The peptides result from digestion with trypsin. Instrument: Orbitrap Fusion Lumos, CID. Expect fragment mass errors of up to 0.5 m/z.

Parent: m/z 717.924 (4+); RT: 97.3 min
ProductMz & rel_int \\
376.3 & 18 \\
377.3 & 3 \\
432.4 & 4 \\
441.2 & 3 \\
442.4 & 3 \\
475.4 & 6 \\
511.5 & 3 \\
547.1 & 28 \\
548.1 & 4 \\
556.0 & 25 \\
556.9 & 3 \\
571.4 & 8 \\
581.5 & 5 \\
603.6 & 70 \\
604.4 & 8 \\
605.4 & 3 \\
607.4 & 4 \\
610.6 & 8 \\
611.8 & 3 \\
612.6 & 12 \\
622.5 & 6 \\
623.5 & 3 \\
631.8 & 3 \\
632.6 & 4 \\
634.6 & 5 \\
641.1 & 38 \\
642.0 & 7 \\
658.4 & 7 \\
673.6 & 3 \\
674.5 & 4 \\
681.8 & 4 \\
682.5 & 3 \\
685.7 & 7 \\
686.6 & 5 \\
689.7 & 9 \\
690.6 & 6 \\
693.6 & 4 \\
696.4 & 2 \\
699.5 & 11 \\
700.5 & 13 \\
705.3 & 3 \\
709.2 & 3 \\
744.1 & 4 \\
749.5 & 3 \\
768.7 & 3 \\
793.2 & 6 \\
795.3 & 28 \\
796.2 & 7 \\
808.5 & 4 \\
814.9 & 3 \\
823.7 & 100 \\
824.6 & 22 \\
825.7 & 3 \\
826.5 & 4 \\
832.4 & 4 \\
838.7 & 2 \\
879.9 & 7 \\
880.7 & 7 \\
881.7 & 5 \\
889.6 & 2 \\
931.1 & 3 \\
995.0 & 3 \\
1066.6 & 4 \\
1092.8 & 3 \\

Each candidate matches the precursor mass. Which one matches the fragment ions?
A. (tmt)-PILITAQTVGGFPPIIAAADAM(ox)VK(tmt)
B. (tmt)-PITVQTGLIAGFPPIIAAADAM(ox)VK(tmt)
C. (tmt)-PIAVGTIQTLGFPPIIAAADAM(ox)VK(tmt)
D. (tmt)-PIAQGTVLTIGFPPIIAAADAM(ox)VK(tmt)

Answer: C

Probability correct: 0.99
Peak identities:
  376.3 y1
  377.3 y1 iso1
  475.4 y2
  556.0 b9 2+
  610.6 b4
  611.8 b4 iso1
  612.6 b10 2+
  622.5 y3
  623.5 y3 iso1
  641.1 b11 2+
  693.6 y4
  768.7 b6
  795.3 y13 2+
  808.5 y5
  823.7 y14 2+